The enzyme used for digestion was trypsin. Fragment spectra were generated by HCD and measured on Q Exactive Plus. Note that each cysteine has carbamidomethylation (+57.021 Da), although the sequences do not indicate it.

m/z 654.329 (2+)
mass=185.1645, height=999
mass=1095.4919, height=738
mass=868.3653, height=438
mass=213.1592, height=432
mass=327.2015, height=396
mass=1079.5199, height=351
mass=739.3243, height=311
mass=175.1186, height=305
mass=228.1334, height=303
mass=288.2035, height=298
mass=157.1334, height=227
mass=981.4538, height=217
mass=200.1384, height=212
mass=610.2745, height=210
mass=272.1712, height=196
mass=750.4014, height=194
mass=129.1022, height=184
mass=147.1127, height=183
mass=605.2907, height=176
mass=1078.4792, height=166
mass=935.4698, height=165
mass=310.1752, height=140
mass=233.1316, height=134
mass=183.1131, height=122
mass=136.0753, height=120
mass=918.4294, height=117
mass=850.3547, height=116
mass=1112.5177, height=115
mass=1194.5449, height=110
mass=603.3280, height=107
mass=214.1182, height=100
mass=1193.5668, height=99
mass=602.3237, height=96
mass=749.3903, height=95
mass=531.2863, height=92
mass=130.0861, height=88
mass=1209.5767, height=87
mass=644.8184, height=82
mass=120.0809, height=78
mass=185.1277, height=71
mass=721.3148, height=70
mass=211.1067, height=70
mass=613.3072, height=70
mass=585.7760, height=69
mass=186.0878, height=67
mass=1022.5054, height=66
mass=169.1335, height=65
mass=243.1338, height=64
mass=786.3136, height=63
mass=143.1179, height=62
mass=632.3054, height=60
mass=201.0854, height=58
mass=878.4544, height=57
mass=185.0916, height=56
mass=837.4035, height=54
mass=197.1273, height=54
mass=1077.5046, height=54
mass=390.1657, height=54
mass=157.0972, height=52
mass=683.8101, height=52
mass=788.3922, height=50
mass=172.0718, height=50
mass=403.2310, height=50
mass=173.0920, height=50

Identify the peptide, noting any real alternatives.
{"IVNLEEGNEYK": "99%"}

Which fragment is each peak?
y1-H2O (129.1022) | y1-NH3 (130.0861) | immonium Y (136.0753) | y1 (147.1127) | internal GN (172.0718) | a2 (185.1645) | internal NL-CO (200.1384) | b2 (213.1592) | internal VN (214.1182) | internal NL (228.1334) | internal LE (243.1338) | y2 (310.1752) | b3 (327.2015) | y6-H2O (721.3148) | y6 (739.3243) | y7-H2O (850.3547) | y7 (868.3653) | y8 (981.4538) | y9 (1095.4919)

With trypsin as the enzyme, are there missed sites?
There are none.

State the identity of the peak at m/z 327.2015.
What appears at m/z 327.2015 is b3, namely the first 3 residues (IVN), charge 1+.